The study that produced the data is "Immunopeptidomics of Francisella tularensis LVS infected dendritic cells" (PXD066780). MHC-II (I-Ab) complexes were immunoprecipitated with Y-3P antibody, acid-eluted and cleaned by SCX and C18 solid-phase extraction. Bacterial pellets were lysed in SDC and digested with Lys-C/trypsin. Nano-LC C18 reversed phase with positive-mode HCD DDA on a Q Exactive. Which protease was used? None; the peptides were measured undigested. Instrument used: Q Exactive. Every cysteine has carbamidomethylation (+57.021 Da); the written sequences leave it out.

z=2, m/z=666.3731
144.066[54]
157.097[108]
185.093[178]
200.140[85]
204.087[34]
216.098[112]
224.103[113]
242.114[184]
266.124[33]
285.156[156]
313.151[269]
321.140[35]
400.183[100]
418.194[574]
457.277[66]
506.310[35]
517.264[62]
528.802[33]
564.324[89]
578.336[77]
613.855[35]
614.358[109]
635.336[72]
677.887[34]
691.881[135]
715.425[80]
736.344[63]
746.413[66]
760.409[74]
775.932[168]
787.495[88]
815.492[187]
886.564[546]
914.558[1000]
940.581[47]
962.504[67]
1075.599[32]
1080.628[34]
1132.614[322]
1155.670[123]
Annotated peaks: 321.14 is y4; 418.19 is y5; 517.26 is y6; 962.50 is y10; 1075.60 is y11; 1132.61 is y12; 200.14 is b2; 815.49 is b8; 914.56 is b9; 506.31 is b10++; 1155.67 is b12; 578.34 is b12++; 613.86 is b13++; 216.10 is y3-H2O; 400.18 is y5-H2O; 1080.63 is b11-H2O; 787.50 is a8; 886.56 is a9; 157.10 is PS-CO internal; 185.09 is PS internal; 224.10 is PSG-H2O internal; 242.11 is PSG internal; 313.15 is PSGA internal
Proposed peptides: {"AKGLFRAAVPSGAS": "99%"}
Precursor mass error: -3.1 ppm | Observed mass: 1330.732 Da